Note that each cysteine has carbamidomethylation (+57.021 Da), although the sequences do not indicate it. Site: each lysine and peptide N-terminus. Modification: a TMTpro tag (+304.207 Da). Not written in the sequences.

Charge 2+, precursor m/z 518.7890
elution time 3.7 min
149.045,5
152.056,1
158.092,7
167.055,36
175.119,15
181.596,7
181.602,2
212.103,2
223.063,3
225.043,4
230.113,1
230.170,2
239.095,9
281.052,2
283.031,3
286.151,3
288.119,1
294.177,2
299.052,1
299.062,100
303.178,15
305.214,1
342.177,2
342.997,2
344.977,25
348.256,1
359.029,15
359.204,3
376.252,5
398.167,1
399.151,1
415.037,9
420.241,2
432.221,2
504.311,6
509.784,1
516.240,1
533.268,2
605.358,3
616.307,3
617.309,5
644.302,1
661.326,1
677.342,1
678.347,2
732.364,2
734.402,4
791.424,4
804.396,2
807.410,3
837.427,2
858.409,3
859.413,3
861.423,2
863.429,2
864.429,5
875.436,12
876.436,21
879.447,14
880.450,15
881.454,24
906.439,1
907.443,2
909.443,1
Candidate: AQTEGAR
ID confidence: very strong, 99%
PTMs: only the fixed ones
Chemical formula: C36[13C]7H74N12[15N]2O15
Calculated mass: 1035.5634 Da
Mass error: +0.1 ppm
Matched intensity: 17%
Cleavages seen: 6 of 6
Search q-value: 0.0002
Protein match: 2-aminomuconic semialdehyde dehydrogenase (Aldh8a1, Q8BH00)
Species: Mus musculus
Precursor neutral mass: 1035.563 Da
Order not shown by the fragments: none
Peak assignments: 303.178 y(3), 175.119 y(1), 158.092 y(1)-NH3, 504.311 b(2), 376.252 b(1), 791.424 b(5), 734.402 b(4), 605.358 b(3), 286.151 y(3)-NH3, 533.268 y(5), 432.221 y(4), 661.326 y(6), 516.240 y(5)-NH3, 509.784 precursor-H2O++, 348.256 a(1), 305.214 tag ion, 644.302 y(6)-NH3

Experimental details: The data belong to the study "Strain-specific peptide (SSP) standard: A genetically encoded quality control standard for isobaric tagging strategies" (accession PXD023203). Taxon: Mus musculus. The sample: material: liver; mixed channels: liver from 8 mouse strains (129S1/SvImJ, A/J, C57BL/6J, CAST/EiJ, NOD/ShiLtJ, NZO/HlLtJ, PWK/PhJ, WSB/EiJ). The digest was prepared with trypsin. The instrument in this experiment was Orbitrap Eclipse; ions were fragmented by HCD.